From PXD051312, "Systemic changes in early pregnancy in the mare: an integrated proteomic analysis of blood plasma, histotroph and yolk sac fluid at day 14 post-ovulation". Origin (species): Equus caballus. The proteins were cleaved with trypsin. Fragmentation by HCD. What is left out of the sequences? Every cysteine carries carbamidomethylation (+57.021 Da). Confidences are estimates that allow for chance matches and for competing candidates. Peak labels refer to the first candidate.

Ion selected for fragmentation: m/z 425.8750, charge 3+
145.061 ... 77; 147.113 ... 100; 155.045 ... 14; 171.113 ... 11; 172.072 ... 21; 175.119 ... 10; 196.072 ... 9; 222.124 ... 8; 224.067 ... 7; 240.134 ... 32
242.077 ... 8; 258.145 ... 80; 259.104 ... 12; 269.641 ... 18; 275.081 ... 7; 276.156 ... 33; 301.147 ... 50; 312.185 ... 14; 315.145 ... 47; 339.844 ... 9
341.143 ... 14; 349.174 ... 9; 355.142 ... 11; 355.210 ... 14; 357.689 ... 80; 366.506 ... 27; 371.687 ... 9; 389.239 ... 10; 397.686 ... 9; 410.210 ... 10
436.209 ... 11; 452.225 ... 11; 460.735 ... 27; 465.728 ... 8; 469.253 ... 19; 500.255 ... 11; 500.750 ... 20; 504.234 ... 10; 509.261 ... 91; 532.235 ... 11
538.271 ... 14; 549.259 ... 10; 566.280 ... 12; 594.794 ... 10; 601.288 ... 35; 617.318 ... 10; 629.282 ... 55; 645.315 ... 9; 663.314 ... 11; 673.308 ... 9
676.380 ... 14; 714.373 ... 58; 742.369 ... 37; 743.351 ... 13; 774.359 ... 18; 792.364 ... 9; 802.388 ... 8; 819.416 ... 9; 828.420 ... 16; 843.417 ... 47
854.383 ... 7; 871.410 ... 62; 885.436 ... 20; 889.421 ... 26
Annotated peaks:
147.11  y1
276.16  y2
389.24  y3
663.31  y5
819.42  y6
410.21  y6(2+)
460.74  y7(2+)
509.26  y8(2+)
339.84  y8(3+)
566.28  y9(2+)
594.79  y10(2+)
145.06  b2
259.10  b3
258.15  y2-H2O
802.39  y6-NH3
452.23  y7-NH3(2+)
500.26  y8-H2O(2+)
500.75  y8-NH3(2+)
242.08  b3-NH3
355.21  int. PTR
469.25  int. NPTR
629.28  int. PTRNC
742.37  int. PTRNCL
Hits:
  SGNPTRNCLEK 99%
Mods: only the fixed ones | Elemental formula: C50H86N18O19S | Share of listed intensity explained: 45% | Bond coverage: 9 of 10 | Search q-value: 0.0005 | Taxon: Equus caballus | Order not shown by the fragments: N7-C8